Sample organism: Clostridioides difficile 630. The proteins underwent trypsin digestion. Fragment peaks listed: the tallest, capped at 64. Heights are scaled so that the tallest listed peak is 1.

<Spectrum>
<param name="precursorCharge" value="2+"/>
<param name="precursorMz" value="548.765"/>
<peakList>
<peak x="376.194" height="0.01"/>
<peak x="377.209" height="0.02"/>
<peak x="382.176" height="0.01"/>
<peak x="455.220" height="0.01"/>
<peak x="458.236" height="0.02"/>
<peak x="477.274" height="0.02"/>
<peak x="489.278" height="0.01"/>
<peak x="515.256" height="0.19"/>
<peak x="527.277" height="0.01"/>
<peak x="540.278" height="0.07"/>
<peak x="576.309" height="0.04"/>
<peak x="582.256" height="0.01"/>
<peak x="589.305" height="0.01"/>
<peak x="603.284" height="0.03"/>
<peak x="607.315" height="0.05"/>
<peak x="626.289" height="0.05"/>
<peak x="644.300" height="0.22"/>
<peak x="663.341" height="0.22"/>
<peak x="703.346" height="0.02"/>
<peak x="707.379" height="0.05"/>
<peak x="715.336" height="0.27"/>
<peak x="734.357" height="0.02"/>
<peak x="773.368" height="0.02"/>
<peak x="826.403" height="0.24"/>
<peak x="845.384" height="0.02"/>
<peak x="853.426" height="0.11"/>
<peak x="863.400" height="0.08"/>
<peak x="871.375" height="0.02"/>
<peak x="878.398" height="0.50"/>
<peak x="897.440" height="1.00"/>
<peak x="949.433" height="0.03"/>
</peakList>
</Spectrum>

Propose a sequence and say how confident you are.
FAYAEGGPER [0.90]

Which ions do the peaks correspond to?
y4 = 458.236; y5 = 515.256; y6 = 644.300; y7 = 715.336; y8 = 878.398; y9 = 949.433; b3 = 382.176; b5 = 582.256; y6-18 = 626.289

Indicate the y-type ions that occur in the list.
y4, y5, y6, y7, y8 and y9.